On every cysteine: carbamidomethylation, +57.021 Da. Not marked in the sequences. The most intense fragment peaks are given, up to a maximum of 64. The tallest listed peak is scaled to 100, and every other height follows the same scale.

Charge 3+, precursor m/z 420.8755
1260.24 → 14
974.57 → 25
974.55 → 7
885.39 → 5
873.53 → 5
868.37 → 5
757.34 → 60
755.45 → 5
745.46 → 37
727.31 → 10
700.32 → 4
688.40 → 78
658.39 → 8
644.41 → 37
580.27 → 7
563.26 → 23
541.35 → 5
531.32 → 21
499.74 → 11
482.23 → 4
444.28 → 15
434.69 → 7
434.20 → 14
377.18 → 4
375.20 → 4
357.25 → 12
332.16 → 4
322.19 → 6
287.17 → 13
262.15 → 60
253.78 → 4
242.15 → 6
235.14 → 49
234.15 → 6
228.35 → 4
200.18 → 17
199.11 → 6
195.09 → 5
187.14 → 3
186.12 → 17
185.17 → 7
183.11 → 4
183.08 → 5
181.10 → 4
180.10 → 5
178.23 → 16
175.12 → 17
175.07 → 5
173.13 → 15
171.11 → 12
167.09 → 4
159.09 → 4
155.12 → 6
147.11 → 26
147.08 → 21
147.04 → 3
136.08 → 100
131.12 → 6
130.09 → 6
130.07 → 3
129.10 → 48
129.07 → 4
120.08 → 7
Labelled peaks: 175.12 is y1 +R | 262.15 is y2 +S | 377.18 is y3 +D | 563.26 is y4 +W | 700.32 is y5 +H | 757.34 is y6 +G | 885.39 is y7 +Q | 499.74 is y8^2+ +L | 868.37 is y7-17 | 434.20 is y7-18^2+ | 434.69 is y7-17^2+ | 235.14 is a2 | 136.08 is immonium Y | 159.09 is immonium W
Ranking:
1. YVLQGHWDSR (99%)
Mods: none
Chemical formula: C57H81N17O16
Calculated mass: 1259.6047 Da
Explained intensity: 38%
Bonds covered: 8 of 9
Precursor neutral mass: 1259.605 Da
Stretches of unproven order: Y1-V2

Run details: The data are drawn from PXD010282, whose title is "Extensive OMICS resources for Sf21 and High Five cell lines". Organisms in this study: Spodoptera frugiperda and Trichoplusia ni. The sample: strain: High Five; material: cells; extract: tryptic peptides, high pH reversed-phase prefractionated; method: MaxQuant Andromeda peak list, HCD FTMS. Proteolytic enzyme: trypsin. Where isotope peaks gave a fragment's charge, it was converted to its singly charged m/z.